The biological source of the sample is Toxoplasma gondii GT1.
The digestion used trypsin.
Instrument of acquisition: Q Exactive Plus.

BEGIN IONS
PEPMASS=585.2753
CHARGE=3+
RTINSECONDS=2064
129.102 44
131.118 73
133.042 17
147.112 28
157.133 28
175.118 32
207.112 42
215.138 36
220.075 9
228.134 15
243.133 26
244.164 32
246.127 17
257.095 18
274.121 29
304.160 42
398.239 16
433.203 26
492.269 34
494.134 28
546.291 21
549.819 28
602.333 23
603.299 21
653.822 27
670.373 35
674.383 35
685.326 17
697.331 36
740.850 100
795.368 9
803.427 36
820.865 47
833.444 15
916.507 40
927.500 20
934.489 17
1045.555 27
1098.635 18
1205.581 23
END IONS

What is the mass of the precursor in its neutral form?
1752.804 Da, from (m/z − 1.00728) × 3.

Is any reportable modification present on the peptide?
Yes, the peptide has carbamidomethylation on C2 and carbamidomethylation on C6.

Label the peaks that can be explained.
175.12: y1 +R, 304.16: y2 +E, 433.20: y3 +E, 546.29: y4 +L, 674.38: y5 +K, 803.43: y6 +E, 916.51: y7 +I, 1045.56: y8 +E, 1205.58: y9 +C(cam), 603.30: y9++, 653.82: y10++ +T, 697.33: y11++ +S, 740.85: y12++ +S, 820.87: y13++ +C(cam), 274.12: b2 +LC(cam), 246.13: a2, 215.14: EI-CO internal, 243.13: EI internal, 133.04: C(cam) immonium

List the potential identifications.
LC(cam)SSTC(cam)EIEKLEER, very high

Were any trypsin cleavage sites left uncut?
The missed-cleavage count is 1, with no cut after K10.

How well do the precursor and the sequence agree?
We calculate m/z 585.2747, so the error is +1.0 ppm.

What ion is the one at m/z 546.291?
What appears at m/z 546.291 is y4, namely the last 4 residues (LEER), charge 1+.

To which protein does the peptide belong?
ARM repeats containing protein (TGGT1_261440, A0A125YNN4), residues 59 to 72.